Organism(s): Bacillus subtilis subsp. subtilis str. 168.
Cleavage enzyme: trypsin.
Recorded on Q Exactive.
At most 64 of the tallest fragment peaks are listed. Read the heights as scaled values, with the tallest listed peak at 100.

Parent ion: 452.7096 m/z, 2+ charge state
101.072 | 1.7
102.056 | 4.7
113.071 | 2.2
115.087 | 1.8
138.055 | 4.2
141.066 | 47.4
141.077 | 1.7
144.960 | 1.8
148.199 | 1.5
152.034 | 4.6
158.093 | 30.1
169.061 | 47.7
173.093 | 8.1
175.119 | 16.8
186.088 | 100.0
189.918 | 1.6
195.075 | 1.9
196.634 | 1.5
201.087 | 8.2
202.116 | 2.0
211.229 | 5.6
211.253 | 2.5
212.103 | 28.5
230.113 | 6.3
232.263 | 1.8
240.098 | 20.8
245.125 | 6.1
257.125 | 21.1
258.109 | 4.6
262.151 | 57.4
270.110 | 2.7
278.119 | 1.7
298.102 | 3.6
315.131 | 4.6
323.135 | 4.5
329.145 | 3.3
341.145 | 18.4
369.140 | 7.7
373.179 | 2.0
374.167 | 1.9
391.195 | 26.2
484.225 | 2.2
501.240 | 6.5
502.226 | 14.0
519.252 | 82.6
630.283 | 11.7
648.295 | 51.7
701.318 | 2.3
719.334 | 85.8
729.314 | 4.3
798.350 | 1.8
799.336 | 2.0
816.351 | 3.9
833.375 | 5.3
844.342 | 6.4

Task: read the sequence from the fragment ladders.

Given a precursor m/z of 452.7096 and a charge of 2+, the neutral mass equals 903.405 Da.

The y ladder begins at 19.018 (water plus a proton) and is read from the C-terminus:
y1 175.119: +156.101 = R
y2 262.151: +87.032 = S
y3 391.195: +129.044 = E
y4 519.252: +128.057 = Q
y5 648.295: +129.043 = E
y6 719.334: +71.039 = A
y7 833.375: +114.041 = N
Gap between the last y ion and the whole peptide (MH+): 71.04 = A

Here is the b series, read from the N-terminus and starting from a proton (1.007):
b2 186.088: +185.081 = perhaps A + N, or G + Q (order unknown)
b3 257.125: +71.037 = A

The peptide in the match is ANAEQESR, at 903.405 Da by calculation.

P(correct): 99%
Annotated peaks: 101.072 -> immonium Q, 102.056 -> immonium E, 158.093 -> a2, 169.061 -> b2-NH3, 173.093 -> AE-CO internal, 175.119 -> y1, 186.088 -> b2, 201.087 -> AE internal, 230.113 -> EQ-CO internal, 240.098 -> b3-NH3, 245.125 -> y2-NH3, 257.125 -> b3, 258.109 -> EQ internal, 262.151 -> y2, 315.131 -> NAE internal, 329.145 -> AEQ internal, 369.140 -> b4-NH3, 373.179 -> y3-H2O, 374.167 -> y3-NH3, 391.195 -> y3, 501.240 -> y4-H2O, 502.226 -> y4-NH3, 519.252 -> y4, 630.283 -> y5-H2O, 648.295 -> y5, 701.318 -> y6-H2O, 719.334 -> y6, 816.351 -> y7-NH3, 833.375 -> y7